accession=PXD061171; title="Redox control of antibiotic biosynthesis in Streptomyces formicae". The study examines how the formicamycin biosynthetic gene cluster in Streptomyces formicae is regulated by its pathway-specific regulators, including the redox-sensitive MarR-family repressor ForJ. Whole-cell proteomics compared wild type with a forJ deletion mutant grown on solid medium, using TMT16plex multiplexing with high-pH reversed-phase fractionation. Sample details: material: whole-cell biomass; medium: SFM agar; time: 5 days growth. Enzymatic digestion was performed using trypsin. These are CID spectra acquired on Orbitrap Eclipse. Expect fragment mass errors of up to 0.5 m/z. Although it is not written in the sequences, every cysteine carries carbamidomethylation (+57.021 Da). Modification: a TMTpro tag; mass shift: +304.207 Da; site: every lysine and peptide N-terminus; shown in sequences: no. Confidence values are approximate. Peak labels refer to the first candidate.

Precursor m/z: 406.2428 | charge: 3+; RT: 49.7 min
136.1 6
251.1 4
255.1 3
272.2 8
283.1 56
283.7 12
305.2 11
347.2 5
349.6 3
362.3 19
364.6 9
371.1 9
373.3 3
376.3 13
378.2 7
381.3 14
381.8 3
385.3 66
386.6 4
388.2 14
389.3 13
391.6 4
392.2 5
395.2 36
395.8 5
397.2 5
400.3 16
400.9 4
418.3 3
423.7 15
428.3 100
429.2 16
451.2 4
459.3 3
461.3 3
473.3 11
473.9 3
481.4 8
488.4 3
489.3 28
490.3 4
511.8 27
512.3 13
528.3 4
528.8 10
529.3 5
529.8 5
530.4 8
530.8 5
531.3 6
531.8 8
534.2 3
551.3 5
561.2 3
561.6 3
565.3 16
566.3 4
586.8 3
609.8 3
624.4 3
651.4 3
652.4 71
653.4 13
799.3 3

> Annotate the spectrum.
272.2 [y2], 428.3 [y4], 565.3 [y5], 283.1 [y5++], 364.6 [y6++], 799.3 [y7], 418.3 [b1], 489.3 [b2], 652.4 [b3], 395.2 [b4++], 423.7 [b5++], 473.3 [b6++], 255.1 [y2-NH3], 461.3 [a2], 136.1 [Y immonium], 429.2 [y4 M+1], 490.3 [b2 M+1], 566.3 [y5 M+1], 653.4 [b3 M+1]

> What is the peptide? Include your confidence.
LAYHGVPR
Confidence: almost certain
Lower-ranked matches: none found

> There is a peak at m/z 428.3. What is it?
The ion at m/z 428.3 is y4, corresponding to the last 4 residues (GVPR), charge 1+.